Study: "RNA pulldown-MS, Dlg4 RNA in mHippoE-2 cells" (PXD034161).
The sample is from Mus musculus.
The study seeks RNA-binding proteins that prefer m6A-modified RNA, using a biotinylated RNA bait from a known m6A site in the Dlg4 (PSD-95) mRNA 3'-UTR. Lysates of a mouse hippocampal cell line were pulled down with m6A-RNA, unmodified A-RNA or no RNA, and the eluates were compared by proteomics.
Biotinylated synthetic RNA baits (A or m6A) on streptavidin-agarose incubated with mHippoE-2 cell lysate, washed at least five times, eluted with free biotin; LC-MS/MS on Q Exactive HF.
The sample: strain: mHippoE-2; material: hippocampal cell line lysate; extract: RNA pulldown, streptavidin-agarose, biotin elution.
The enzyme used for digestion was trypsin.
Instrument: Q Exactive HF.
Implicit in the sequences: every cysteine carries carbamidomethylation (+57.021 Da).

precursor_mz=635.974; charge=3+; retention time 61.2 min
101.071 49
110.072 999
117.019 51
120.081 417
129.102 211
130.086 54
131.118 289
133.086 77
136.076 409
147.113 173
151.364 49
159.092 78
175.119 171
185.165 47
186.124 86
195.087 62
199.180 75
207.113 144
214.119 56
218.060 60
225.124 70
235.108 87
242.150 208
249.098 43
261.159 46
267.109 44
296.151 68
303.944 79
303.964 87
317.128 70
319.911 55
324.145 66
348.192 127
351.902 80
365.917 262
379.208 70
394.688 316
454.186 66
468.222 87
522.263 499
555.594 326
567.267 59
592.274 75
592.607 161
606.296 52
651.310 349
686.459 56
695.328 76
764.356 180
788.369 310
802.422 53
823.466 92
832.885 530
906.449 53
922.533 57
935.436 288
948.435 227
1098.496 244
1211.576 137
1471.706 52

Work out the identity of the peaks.
y1 at 175.119 | y4 at 522.263 | y5 at 651.310 | y6 at 788.369 | y6²⁺ at 394.688 | y7 at 935.436 | y7²⁺ at 468.222 | y8 at 1098.496 | y9 at 1211.576 | y9²⁺ at 606.296 | y12²⁺ at 764.356 | y13²⁺ at 832.885 | y13³⁺ at 555.594 | b2 at 242.150 | b3 at 379.208 | b6 at 695.328 | b2-NH3 at 225.124 | internal HG at 195.087 | internal GC at 218.060 | internal HE-H2O at 249.098 | internal HE at 267.109 | internal GCV at 317.128 | internal HGCV at 454.186 | imm(Q) at 101.071 | imm(H) at 110.072 | imm(F) at 120.081 | imm(Y) at 136.076

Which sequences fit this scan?
LQHGCVLYFHEAFER
P(correct): 0.99